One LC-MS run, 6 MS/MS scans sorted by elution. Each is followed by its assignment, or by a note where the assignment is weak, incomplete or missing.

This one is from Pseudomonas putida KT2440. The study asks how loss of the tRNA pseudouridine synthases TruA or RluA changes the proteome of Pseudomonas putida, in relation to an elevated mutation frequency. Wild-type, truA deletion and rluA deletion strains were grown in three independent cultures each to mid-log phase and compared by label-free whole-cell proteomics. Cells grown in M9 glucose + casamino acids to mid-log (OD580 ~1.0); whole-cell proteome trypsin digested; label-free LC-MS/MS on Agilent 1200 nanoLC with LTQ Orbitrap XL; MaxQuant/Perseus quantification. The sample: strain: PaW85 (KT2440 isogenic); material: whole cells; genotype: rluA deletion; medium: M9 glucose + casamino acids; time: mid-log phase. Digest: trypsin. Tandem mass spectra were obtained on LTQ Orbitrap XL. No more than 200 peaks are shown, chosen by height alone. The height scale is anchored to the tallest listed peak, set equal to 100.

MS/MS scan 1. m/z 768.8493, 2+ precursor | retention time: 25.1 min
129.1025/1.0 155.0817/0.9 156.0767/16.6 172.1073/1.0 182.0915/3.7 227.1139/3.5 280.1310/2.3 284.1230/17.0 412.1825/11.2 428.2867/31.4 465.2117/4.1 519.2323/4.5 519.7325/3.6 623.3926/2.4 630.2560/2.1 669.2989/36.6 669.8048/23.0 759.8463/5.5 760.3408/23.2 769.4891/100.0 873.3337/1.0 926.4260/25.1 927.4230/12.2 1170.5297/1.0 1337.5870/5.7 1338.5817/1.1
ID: QAPADQPQAHEHAH
Confidence: 90%
Explained intensity: 59%
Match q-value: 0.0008
Protein: Copper chaperone PCu(A)C (PP_4836, Q88DI9)
Precursor neutral mass: 1535.684 Da
Residues the ladder does not order: Q1-A2, P3-Q6, P7-H12
Annotation: 669.2989: y12²⁺, 926.4260: y8, 760.3408: precursor-NH3²⁺, 669.8048: y12²⁺ iso1, 284.1230: internal PAD, 156.0767: y1, 927.4230: y8 iso1, 412.1825: internal PADQ, 1337.5870: y12, 759.8463: precursor-H2O²⁺, 519.2323: y9-NH3²⁺, 465.2117: b5-H2O, 182.0915: b2-H2O, 519.7325: y9-NH3²⁺ iso1, 227.1139: y2, 280.1310: b3-NH3, 1338.5817: y12 iso1, 172.1073: a2

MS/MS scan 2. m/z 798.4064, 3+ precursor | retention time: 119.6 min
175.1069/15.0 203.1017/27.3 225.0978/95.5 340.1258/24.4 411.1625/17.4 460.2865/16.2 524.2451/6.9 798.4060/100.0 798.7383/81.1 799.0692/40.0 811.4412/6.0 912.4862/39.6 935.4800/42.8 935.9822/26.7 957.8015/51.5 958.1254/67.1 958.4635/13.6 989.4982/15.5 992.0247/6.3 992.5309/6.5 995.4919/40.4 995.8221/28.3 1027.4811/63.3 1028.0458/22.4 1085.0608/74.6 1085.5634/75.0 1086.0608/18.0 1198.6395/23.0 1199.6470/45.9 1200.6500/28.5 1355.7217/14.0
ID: SHDALSENALSVEKTTGEVHLR
Confidence: 90%
Explained intensity: 63%
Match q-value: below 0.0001
Protein: Large ribosomal subunit protein bL32 (rpmF, Q88LL9)
Precursor neutral mass: 2392.197 Da
Residues the ladder does not order: S1-H2, S6-L10, S11-K14, T16-R22
Annotation: 798.4060: precursor³⁺, 225.0978: b2, 798.7383: precursor³⁺ iso1, 1085.5634: y20²⁺ iso1, 1085.0608: y20²⁺, 935.4800: y17²⁺, 799.0692: precursor³⁺ iso2, 912.4862: y8, 203.1017: internal TT, 935.9822: y17²⁺ iso1, 340.1258: b3, 1086.0608: y20²⁺ iso2, 411.1625: b4, 175.1069: internal TT-CO, 1355.7217: y12, 524.2451: b5, 992.5309: y18²⁺ iso1, 992.0247: y18²⁺, 811.4412: y7

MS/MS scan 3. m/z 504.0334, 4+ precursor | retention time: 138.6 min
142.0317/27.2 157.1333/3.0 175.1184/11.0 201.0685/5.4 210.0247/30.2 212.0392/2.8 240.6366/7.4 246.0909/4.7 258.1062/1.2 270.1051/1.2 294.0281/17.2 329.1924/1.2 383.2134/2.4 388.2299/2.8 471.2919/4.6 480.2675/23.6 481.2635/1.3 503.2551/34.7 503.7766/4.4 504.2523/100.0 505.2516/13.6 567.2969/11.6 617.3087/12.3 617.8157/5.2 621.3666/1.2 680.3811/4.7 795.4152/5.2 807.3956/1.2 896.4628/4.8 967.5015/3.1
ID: MNPLKHILVATDLSPHAR
Confidence: 99%
Explained intensity: 22%
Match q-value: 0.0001
Protein: Universal stress protein family (PP_2648, Q88JK1)
Precursor neutral mass: 2012.104 Da
Residues the ladder does not order: M1-N2, P3-V9, H16-A17
Annotation: 480.2675: y4, 567.2969: y5, 175.1184: y1, 240.6366: y4²⁺, 795.4152: y7, 896.4628: y8, 680.3811: y6, 246.0909: b2, 967.5015: y9, 383.2134: y3

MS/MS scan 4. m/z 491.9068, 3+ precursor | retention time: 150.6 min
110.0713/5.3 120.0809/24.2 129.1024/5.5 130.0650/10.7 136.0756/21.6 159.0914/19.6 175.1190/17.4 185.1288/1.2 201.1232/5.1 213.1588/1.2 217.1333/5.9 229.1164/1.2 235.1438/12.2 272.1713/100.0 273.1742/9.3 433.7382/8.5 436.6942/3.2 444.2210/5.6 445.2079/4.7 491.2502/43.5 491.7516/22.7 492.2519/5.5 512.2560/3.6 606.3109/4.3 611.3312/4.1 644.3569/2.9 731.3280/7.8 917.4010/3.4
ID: FAGHGFNWLGDPR
Confidence: 90%
Explained intensity: 53%
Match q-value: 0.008
Protein: 2-dehydropantoate 2-reductase (panE, Q88N64)
Precursor neutral mass: 1472.699 Da
Residues the ladder does not order: F1-N7, G10-D11
Annotation: 272.1713: y2, 120.0809: Imm-F, 159.0914: Imm-W, 175.1190: y1, 273.1742: y2 iso1, 731.3280: b7, 444.2210: y4, 110.0713: Imm-H, 917.4010: b8

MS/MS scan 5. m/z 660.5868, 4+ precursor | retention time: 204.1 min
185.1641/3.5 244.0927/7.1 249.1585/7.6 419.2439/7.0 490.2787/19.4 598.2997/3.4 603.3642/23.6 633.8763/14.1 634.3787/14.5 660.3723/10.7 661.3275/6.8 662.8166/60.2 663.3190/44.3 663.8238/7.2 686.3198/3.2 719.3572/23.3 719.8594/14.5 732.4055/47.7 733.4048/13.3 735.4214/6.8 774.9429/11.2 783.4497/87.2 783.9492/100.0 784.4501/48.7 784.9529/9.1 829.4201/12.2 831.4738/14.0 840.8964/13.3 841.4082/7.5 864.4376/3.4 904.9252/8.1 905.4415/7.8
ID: RM[Oxidation]PSGGTIHIEEIQDQVELALMR
Confidence: 90%
Explained intensity: 46%
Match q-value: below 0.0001
Protein: Ribonucleoside-diphosphate reductase (nrdA, Q88NM8)
Precursor neutral mass: 2638.318 Da
Residues the ladder does not order: R1-E11, Q14-D15, L21-R23
Annotation: 662.8166: b12²⁺, 732.4055: y6, 663.3190: b12²⁺ iso1, 603.3642: y5, 719.3572: b13²⁺, 490.2787: y4, 719.8594: b13²⁺ iso1, 831.4738: y7, 840.8964: b15²⁺, 733.4048: y6 iso1, 904.9252: b16²⁺, 663.8238: b12²⁺ iso2, 244.0927: internal QD, 419.2439: y3, 598.2997: b11²⁺

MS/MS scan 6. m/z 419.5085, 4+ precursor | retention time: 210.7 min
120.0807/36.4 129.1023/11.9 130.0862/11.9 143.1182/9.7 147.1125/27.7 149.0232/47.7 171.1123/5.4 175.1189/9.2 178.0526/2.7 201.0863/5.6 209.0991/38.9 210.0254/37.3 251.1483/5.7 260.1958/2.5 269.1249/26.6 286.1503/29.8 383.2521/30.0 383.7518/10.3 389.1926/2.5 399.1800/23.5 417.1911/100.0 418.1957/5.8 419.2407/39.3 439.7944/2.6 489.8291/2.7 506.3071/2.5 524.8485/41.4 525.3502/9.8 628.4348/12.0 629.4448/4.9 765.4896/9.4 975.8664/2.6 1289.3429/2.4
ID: ERMPLAVLHALALIK
Confidence: 50%
Other possibilities: ERMPIAVLHALALIK (prob. 50%)
The I/L forms fit the peaks equally well.
Precursor neutral mass: 1674.005 Da
Annotation for the first candidate: 417.1911: b3, 524.8485: y10²⁺, 209.0991: b3²⁺, 383.2521: y7²⁺, 286.1503: b2, 147.1125: y1, 269.1249: b2-NH3, 399.1800: b3-H2O, 628.4348: y6, 129.1023: y1-H2O, 130.0862: y1-NH3, 383.7518: y7²⁺ iso1, 525.3502: y10²⁺ iso1, 143.1182: internal AV-CO, 765.4896: y7, 418.1957: b3 iso1, 251.1483: internal LH, 171.1123: internal AV, 439.7944: y8²⁺, 389.1926: a3, 260.1958: y2